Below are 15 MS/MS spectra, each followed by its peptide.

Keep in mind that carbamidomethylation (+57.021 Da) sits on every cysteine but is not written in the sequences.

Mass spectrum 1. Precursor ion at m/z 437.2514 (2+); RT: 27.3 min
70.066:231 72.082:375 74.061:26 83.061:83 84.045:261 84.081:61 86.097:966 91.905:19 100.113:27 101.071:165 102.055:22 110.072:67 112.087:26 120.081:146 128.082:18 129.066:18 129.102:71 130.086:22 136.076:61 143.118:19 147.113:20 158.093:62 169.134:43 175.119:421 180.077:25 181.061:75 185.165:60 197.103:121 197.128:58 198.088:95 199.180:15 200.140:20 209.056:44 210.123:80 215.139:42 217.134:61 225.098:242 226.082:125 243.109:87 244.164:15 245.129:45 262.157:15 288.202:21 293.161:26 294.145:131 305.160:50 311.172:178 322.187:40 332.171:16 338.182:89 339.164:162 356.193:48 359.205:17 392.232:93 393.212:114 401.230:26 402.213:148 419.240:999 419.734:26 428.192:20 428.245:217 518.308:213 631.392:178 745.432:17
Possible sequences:
* QNLVPFR: near certain, 99%
Modified residues: none | Neutral mass: 872.488 Da
Fragment assignments: 419.240 is y3, 86.097 is L/I immonium, 175.119 is y1, 72.082 is V immonium, 84.045 is Q-NH3 immonium, 225.098 is b2-H2O, 70.066 is P immonium, 428.245 is parent-H2O++, 518.308 is y4, 631.392 is y5, 101.071 is a1, 339.164 is b3-NH3, 402.213 is y3-NH3, 120.081 is F immonium, 226.082 is b2-NH3, 338.182 is b3-H2O, 243.109 is b2, 158.093 is y1-NH3, 217.134 is internal PF-CO, 197.128 is internal VP, 305.160 is y2-NH3, 356.193 is b3, 245.129 is internal PF, 169.134 is internal VP-CO, 322.187 is y2, 112.087 is R-NH3 immonium, 401.230 is y3-H2O, 745.432 is y6

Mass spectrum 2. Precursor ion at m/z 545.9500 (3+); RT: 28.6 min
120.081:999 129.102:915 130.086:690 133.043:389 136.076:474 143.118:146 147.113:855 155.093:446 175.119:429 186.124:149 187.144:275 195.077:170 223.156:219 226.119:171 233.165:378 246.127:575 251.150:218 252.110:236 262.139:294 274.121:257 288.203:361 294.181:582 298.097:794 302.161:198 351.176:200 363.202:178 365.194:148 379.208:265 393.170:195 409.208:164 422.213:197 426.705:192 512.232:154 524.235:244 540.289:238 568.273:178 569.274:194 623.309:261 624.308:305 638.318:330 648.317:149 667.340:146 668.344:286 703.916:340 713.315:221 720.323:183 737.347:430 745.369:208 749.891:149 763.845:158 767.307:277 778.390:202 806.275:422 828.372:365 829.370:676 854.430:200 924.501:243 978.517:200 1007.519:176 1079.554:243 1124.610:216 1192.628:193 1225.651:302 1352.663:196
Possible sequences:
* HCLTSIYRPFVDK: near certain, 99%
Modified residues: only the fixed ones | Neutral mass: 1634.828 Da
Fragment assignments: 120.081 is F immonium, 129.102 is y1-H2O, 147.113 is y1, 298.097 is b2, 130.086 is y1-NH3, 246.127 is y4-NH3++, 136.076 is Y immonium, 133.043 is C(cam) immonium, 638.318 is b10++, 1225.651 is y10, 262.139 is y2, 924.501 is y7, 1124.610 is y9, 745.369 is b12++, 393.170 is b3-H2O, 512.232 is b4, 749.891 is y12++

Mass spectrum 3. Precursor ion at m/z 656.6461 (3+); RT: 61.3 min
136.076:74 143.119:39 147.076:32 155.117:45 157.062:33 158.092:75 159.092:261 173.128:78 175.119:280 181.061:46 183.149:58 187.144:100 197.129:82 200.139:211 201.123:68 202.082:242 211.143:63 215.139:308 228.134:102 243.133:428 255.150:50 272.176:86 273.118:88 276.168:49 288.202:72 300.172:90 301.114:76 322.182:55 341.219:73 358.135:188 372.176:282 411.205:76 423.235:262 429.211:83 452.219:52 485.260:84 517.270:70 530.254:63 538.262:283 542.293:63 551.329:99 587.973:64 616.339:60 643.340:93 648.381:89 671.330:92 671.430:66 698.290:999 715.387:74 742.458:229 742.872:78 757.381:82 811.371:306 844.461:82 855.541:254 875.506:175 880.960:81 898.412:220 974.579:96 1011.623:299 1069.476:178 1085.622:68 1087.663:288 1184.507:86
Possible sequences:
* LEELWLDGNSLCDTFR: near certain, 99%
Modified residues: only the fixed ones | Neutral mass: 1966.916 Da
Fragment assignments: 698.290 is y5, 243.133 is b2, 215.139 is a2, 811.371 is y6, 538.262 is y4, 372.176 is b3, 175.119 is y1, 423.235 is y3, 159.092 is W immonium, 202.082 is internal NS, 898.412 is y7, 1069.476 is y9, 643.340 is a5, 671.330 is b5, 300.172 is internal LW, 272.176 is internal LW-CO, 1184.507 is y10, 485.260 is b4, 429.211 is internal ELW, 173.128 is internal SL-CO, 411.205 is internal ELW-H2O, 158.092 is y1-NH3, 201.123 is internal SL, 542.293 is internal ELWL, 322.182 is y2

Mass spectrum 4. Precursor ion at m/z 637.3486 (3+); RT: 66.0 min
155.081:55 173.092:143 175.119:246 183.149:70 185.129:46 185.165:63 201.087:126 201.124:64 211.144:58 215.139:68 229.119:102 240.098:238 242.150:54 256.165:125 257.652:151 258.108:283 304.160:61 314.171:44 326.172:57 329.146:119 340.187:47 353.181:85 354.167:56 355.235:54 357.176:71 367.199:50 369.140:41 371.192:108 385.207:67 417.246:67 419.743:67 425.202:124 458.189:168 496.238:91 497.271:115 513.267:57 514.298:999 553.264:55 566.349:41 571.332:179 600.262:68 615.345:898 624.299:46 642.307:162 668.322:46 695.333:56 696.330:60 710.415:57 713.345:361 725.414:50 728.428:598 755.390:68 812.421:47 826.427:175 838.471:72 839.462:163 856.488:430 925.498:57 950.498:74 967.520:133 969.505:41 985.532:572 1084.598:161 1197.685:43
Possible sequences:
* AEQEIAALVEQLTPIER: near certain, 99%
Modified residues: none | Neutral mass: 1909.024 Da
Fragment assignments: 514.298 is y4, 615.345 is y5, 728.428 is y6, 985.532 is y8, 856.488 is y7, 713.345 is b7, 258.108 is internal EQ, 175.119 is y1, 240.098 is internal EQ-H2O, 826.427 is b8, 458.189 is b4, 839.462 is y7-NH3, 642.307 is b6, 1084.598 is y9, 257.652 is y4++, 173.092 is a2, 967.520 is y8-H2O, 201.087 is b2, 256.165 is internal IAA, 329.146 is b3, 497.271 is y4-NH3, 371.192 is internal QEI, 229.119 is internal VE, 353.181 is internal QEI-H2O, 838.471 is y7-H2O, 357.176 is internal VEQ, 183.149 is internal PI-CO, 215.139 is internal LT, 417.246 is y3, 385.207 is internal EIAA, 419.743 is y7-H2O++, 201.124 is internal VE-CO, 304.160 is y2, 211.144 is internal PI, 925.498 is b9, 710.415 is y6-H2O, 695.333 is b7-H2O, 553.264 is b5-H2O, 242.150 is internal QL, 355.235 is internal AALV, 340.187 is internal PIE, 185.129 is internal IA, 624.299 is b6-H2O, 314.171 is internal EIA, 1197.685 is y10

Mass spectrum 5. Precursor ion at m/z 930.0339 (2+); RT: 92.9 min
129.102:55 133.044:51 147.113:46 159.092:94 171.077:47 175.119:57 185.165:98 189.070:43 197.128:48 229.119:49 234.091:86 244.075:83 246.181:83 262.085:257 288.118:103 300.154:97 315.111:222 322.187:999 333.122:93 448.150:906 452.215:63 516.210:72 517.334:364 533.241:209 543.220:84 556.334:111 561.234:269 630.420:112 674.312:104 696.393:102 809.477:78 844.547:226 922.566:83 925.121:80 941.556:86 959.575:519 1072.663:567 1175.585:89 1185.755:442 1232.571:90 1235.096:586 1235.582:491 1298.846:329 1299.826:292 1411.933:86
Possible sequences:
* CTADILLLDTLLGTLVK: near certain, 99%
Modified residues: only the fixed ones | Neutral mass: 1858.053 Da
Fragment assignments: 448.150 is b4, 1072.663 is y10, 959.575 is y9, 1185.755 is y11, 517.334 is y5, 1298.846 is y12, 561.234 is b5, 262.085 is b2, 844.547 is y8, 315.111 is b3-H2O, 533.241 is a5, 630.420 is y6, 674.312 is b6, 288.118 is internal TAD, 300.154 is internal ADI, 333.122 is b3, 941.556 is y9-H2O, 1411.933 is y13, 234.091 is a2, 543.220 is b5-H2O, 244.075 is b2-H2O, 246.181 is y2, 129.102 is y1-H2O, 133.044 is a1, 229.119 is internal DI, 147.113 is y1

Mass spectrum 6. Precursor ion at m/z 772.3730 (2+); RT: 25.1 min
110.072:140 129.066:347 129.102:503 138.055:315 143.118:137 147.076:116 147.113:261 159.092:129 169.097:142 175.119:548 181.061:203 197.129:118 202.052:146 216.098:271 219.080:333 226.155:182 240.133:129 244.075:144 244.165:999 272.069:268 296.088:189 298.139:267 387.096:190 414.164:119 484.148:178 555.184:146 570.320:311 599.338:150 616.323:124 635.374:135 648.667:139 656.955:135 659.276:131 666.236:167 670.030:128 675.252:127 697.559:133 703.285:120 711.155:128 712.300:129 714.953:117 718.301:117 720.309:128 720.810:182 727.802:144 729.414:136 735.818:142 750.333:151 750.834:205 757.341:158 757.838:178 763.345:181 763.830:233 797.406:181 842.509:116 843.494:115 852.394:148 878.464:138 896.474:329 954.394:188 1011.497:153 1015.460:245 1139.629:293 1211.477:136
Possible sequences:
* ECDPAELEEKVPK: very likely, 90%
Modified residues: only the fixed ones | Neutral mass: 1542.731 Da
Fragment assignments: 244.165 is y2, 129.102 is y1-H2O, 570.320 is y10++, 1139.629 is y10, 272.069 is b2-H2O, 298.139 is internal PAE, 147.113 is y1, 387.096 is b3-H2O, 226.155 is y2-H2O, 484.148 is b4-H2O, 555.184 is b5-H2O, 729.414 is y6

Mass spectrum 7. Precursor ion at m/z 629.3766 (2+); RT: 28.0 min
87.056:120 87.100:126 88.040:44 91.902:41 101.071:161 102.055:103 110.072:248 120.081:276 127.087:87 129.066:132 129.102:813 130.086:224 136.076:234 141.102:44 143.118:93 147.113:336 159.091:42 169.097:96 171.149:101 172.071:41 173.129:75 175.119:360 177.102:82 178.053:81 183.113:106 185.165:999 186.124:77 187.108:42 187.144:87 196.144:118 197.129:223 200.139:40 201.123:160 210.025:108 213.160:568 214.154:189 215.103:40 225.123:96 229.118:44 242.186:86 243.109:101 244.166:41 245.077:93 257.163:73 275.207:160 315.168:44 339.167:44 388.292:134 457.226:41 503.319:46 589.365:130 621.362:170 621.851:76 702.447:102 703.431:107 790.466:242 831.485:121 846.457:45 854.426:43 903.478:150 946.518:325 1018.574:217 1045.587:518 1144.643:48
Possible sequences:
* IVVDELSNLKK: near certain, 99%
Modified residues: none | Neutral mass: 1256.739 Da
Fragment assignments: 185.165 is a2, 129.102 is y1-H2O, 213.160 is b2, 1045.587 is y9, 147.113 is y1, 946.518 is y8, 130.086 is y1-NH3, 275.207 is y2, 388.292 is y3, 589.365 is y5, 831.485 is y7, 87.056 is N immonium, 102.055 is E immonium, 702.447 is y6, 88.040 is D immonium, 315.168 is internal LSN, 457.226 is internal VDEL

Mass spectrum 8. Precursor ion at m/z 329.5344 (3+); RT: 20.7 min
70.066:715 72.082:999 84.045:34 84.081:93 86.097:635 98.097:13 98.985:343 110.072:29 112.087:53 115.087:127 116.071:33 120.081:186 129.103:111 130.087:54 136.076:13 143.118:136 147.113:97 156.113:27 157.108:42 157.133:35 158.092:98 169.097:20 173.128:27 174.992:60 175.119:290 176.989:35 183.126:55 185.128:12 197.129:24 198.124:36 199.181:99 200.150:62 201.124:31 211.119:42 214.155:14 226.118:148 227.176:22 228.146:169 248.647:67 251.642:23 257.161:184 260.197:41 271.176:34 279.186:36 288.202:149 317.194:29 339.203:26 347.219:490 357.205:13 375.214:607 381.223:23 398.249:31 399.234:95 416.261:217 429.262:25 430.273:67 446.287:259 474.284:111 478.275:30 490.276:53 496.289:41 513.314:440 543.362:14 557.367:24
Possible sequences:
* RAFVPQLR: near certain, 99%
Modified residues: none | Neutral mass: 985.581 Da
Fragment assignments: 72.082 is V immonium, 70.066 is P immonium, 86.097 is L/I immonium, 375.214 is b3, 347.219 is a3, 513.314 is y4, 175.119 is y1, 446.287 is a4, 416.261 is y3, 120.081 is F immonium, 257.161 is y4++, 228.146 is b2, 288.202 is y2, 226.118 is internal PQ, 474.284 is b4, 158.092 is y1-NH3, 399.234 is y3-NH3, 248.647 is y4-NH3++, 200.150 is a2, 112.087 is R-NH3 immonium, 157.108 is y1-H2O, 211.119 is b2-NH3, 496.289 is y4-NH3, 198.124 is internal PQ-CO, 84.045 is Q-NH3 immonium, 271.176 is y2-NH3, 398.249 is y3-H2O, 339.203 is internal PQL, 197.129 is internal VP, 357.205 is b3-H2O

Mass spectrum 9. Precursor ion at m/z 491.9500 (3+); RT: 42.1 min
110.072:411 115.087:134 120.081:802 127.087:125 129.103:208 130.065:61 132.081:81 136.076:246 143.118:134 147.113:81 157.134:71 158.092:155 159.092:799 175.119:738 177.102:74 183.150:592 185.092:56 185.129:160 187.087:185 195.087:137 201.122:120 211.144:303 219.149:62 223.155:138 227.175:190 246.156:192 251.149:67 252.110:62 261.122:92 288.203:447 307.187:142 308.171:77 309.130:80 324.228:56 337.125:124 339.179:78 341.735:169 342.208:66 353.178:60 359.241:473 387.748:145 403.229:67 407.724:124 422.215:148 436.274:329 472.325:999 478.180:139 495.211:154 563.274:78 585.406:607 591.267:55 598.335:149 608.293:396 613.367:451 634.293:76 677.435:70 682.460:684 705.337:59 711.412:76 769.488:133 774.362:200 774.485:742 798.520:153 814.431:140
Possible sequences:
* WNHGLPSPLLLAR: near certain, 99%
Modified residues: none | Neutral mass: 1472.828 Da
Fragment assignments: 472.325 is y4, 159.092 is W immonium, 175.119 is y1, 682.460 is y6, 585.406 is y5, 183.150 is internal LP-CO, 359.241 is y3, 110.072 is H immonium, 608.293 is b5, 211.144 is internal LP, 774.362 is b7-H2O, 246.156 is y2, 227.175 is internal LL, 341.735 is y6++, 185.129 is internal LA, 158.092 is y1-NH3, 495.211 is b4, 422.215 is internal NHGL, 478.180 is b4-NH3, 195.087 is internal HG, 769.488 is y7, 309.130 is internal NHG, 308.171 is internal HGL, 157.134 is internal LA-CO, 342.208 is y3-NH3, 252.110 is internal NH, 353.178 is b6++, 324.228 is internal PLL, 185.092 is internal PS, 591.267 is b5-NH3

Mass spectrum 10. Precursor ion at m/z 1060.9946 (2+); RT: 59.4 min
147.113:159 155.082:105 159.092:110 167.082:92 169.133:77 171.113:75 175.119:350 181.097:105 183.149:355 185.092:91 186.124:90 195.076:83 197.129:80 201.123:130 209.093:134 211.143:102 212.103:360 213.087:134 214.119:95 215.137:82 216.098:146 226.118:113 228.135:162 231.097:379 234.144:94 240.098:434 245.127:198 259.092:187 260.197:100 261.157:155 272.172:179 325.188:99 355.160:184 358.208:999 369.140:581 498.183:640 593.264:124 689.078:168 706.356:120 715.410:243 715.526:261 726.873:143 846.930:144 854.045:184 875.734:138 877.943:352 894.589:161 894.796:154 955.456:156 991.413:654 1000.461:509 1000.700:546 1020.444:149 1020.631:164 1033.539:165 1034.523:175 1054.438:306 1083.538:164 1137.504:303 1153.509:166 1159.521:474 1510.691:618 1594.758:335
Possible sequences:
* [-17.0265]-QQEELPIYSSDFEDVPNK: very likely, 90%
Modified residues: cyclisation to pyroglutamate on the N-terminus | Neutral mass: 2119.975 Da
Fragment assignments: 358.208 is y3, 498.183 is b4, 369.140 is b3, 240.098 is b2, 212.103 is a2, 1137.504 is y10, 147.113 is y1, 261.157 is y2

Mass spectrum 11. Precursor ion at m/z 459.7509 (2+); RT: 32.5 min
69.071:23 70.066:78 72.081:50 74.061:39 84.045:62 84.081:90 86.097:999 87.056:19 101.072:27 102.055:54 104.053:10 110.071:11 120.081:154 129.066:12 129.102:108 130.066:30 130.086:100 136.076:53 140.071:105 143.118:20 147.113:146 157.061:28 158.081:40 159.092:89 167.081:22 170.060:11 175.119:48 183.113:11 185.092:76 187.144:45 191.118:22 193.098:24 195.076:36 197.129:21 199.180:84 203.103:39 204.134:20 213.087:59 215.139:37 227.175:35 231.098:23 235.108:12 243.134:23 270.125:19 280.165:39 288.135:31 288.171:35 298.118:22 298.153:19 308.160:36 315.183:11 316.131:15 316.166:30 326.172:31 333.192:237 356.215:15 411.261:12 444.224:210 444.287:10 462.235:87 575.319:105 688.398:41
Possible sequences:
* ETLIEWK: near certain, 99%
Modified residues: none | Neutral mass: 917.487 Da
Fragment assignments: 86.097 is L/I immonium, 333.192 is y2, 444.224 is y3-H2O, 147.113 is y1, 129.102 is y1-H2O, 575.319 is y4, 130.086 is y1-NH3, 84.081 is K-NH3 immonium, 159.092 is W immonium, 462.235 is y3, 199.180 is internal LI-CO, 84.045 is E-H2O immonium, 213.087 is b2-H2O, 102.055 is a1, 187.144 is internal TL-CO, 688.398 is y5, 74.061 is T immonium, 203.103 is a2, 215.139 is internal TL, 227.175 is internal LI, 288.135 is internal EW-CO, 326.172 is b3-H2O, 316.166 is y2-NH3, 243.134 is internal IE, 231.098 is b2, 298.118 is internal EW-H2O, 197.129 is internal TL-H2O, 356.215 is internal LIE, 316.131 is internal EW, 315.183 is y2-H2O

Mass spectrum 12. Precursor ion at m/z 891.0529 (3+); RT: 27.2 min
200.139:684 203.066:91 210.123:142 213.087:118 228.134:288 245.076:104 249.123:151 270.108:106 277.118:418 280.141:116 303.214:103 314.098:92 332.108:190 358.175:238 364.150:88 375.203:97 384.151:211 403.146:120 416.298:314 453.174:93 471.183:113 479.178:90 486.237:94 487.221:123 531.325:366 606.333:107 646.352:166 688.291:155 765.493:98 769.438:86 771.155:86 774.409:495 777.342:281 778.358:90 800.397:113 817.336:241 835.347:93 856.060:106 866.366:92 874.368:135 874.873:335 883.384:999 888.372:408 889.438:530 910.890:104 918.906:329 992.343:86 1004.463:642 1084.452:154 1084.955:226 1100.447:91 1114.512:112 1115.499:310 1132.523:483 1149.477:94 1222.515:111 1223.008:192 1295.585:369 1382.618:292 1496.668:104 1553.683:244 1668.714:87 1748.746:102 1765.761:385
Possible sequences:
* QVFESDEAPDGNSYQDDQDDLKR: near certain, 99%
Modified residues: none | Neutral mass: 2670.137 Da
Fragment assignments: 883.384 is y15++, 200.139 is a2, 1004.463 is y8, 889.438 is y7, 774.409 is y6, 1132.523 is y9, 277.118 is internal FE, 888.372 is b8-H2O, 1765.761 is y15, 1295.585 is y10, 531.325 is y4, 874.873 is y15-NH3++, 918.906 is y16++, 416.298 is y3, 1115.499 is y9-NH3, 1382.618 is y11, 228.134 is b2, 777.342 is y13++, 1553.683 is y13, 817.336 is b7-H2O, 358.175 is b3-NH3, 1084.955 is y19++ isotope, 384.151 is internal PDGN, 1223.008 is y21++ isotope, 332.108 is internal ESD, 646.352 is y5, 688.291 is b6-H2O, 1084.452 is y19++, 249.123 is internal FE-CO, 210.123 is b2-H2O, 487.221 is b4-NH3, 403.146 is internal SDEA, 213.087 is internal PD, 471.183 is internal PDGNS, 1114.512 is y9-H2O, 1222.515 is y21++, 270.108 is internal PDG, 245.076 is internal DE, 1496.668 is y12, 303.214 is y2, 1748.746 is y15-NH3, 375.203 is b3, 486.237 is b4-H2O, 835.347 is b7, 314.098 is internal ESD-H2O, 203.066 is internal SD, 1100.447 is b10-H2O, 479.178 is internal FESD, 364.150 is internal FES, 1668.714 is y14

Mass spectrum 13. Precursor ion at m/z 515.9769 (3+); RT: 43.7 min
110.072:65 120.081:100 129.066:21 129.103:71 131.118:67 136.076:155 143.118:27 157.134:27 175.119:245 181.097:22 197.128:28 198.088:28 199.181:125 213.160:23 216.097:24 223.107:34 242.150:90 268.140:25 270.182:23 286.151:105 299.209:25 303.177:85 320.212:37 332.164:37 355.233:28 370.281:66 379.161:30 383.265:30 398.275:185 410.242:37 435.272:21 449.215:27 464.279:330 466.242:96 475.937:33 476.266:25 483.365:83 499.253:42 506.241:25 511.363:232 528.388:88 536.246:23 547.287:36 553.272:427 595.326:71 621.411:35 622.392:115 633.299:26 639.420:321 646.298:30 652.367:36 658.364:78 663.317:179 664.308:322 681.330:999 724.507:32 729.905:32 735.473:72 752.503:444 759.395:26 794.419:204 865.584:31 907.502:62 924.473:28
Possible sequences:
* KGLVLQLIQSYQR: near certain, 99%
Modified residues: none | Neutral mass: 1544.909 Da
Fragment assignments: 681.330 is y5, 752.503 is b7, 553.272 is y4, 664.308 is y5-NH3, 639.420 is b6, 175.119 is y1, 511.363 is b5, 794.419 is y6, 398.275 is b4, 663.317 is y5-H2O, 136.076 is Y immonium, 622.392 is b6-NH3, 286.151 is y2-NH3, 466.242 is y3, 242.150 is internal LQ, 303.177 is y2, 483.365 is a5, 735.473 is b7-NH3, 370.281 is a4, 907.502 is y7, 320.212 is b6++, 332.164 is y5-H2O++, 621.411 is b6-H2O, 724.507 is a7, 865.584 is b8, 379.161 is internal QSY, 383.265 is internal GLVL, 198.088 is internal QS-H2O, 355.233 is internal LQL, 449.215 is y3-NH3, 299.209 is b3, 216.097 is internal QS, 213.160 is internal LV, 270.182 is internal GLV, 536.246 is y4-NH3

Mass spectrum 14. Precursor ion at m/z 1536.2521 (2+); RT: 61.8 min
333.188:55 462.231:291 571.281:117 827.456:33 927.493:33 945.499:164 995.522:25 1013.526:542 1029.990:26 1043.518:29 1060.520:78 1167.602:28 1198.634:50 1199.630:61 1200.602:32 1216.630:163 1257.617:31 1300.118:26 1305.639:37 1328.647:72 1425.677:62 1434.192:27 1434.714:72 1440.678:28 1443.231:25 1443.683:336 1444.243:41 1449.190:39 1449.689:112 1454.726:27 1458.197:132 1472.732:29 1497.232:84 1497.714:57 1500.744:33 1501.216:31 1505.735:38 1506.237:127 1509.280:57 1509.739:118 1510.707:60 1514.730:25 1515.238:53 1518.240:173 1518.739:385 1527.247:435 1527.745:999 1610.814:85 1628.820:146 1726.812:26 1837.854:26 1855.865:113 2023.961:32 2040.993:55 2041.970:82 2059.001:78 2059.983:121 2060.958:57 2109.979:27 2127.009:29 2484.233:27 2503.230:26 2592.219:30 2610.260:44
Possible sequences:
* GELRDTILDWEDSLPDRDLALADEASR: very likely, 90%
Modified residues: none | Neutral mass: 3070.490 Da
Fragment assignments: 1527.745 is parent-NH3++, 1013.526 is b9, 1527.247 is parent-H2O++, 1443.683 is b12, 462.231 is y4, 945.499 is y9, 1216.630 is y11, 1628.820 is y15, 571.281 is b5, 1855.865 is b16, 1449.689 is b26++ isotope, 1610.814 is y15-H2O, 2041.970 is y18-NH3, 1060.520 is y10, 2059.001 is y18, 1434.714 is y25-NH3++, 1328.647 is b11, 1425.677 is b12-H2O, 1199.630 is y11-H2O isotope, 2040.993 is y18-H2O, 333.188 is y3, 1198.634 is y11-H2O, 2610.260 is b23, 1449.190 is b26++, 1305.639 is b23++, 927.493 is y9-H2O, 1200.602 is y21++, 2592.219 is b23-H2O, 2127.009 is b18, 1440.678 is b26-NH3++, 1434.192 is y25-H2O++, 2109.979 is b18-NH3, 1029.990 is y18++, 1726.812 is y16-NH3, 1837.854 is b16-H2O, 1300.118 is y23-NH3++, 995.522 is b9-H2O, 1443.231 is y25++

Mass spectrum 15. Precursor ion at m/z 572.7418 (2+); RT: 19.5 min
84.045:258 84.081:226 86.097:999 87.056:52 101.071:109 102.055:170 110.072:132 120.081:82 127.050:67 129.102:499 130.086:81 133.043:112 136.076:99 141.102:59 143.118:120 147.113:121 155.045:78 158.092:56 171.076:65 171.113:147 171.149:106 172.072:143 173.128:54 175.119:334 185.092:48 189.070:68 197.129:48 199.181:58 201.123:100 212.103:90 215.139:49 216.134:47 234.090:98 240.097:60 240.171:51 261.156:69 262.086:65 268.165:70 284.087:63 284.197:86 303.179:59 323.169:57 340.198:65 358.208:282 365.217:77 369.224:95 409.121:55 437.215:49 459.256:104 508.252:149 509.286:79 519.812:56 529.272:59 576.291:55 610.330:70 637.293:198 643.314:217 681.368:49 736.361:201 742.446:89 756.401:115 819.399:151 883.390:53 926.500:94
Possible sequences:
* CTM[+15.9949]VEAFDR: near certain, 99%
Modified residues: oxidation on M3 | Neutral mass: 1143.469 Da
Fragment assignments: 175.119 is y1, 84.045 is E-H2O immonium, 736.361 is y6, 637.293 is y5, 102.055 is E immonium, 819.399 is y7-CH4SO, 508.252 is y4, 133.043 is a1, 234.090 is a2, 120.081 is F immonium, 262.086 is b2, 158.092 is y1-NH3, 409.121 is b3, 883.390 is y7, 437.215 is y3

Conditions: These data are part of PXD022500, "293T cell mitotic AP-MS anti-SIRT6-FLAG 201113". Species of origin: Homo sapiens. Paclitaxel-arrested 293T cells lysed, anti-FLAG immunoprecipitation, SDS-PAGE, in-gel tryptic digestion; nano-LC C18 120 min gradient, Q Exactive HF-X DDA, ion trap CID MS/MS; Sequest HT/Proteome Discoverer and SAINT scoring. Sample conditions: strain: HEK293T; material: cells; treatment: paclitaxel (mitotic arrest); time: mitosis; medium: DMEM with 10% fetal bovine serum; extract: anti-FLAG immunoprecipitation, in-gel digest. Proteolysis: trypsin. Tandem mass spectra were obtained by HCD.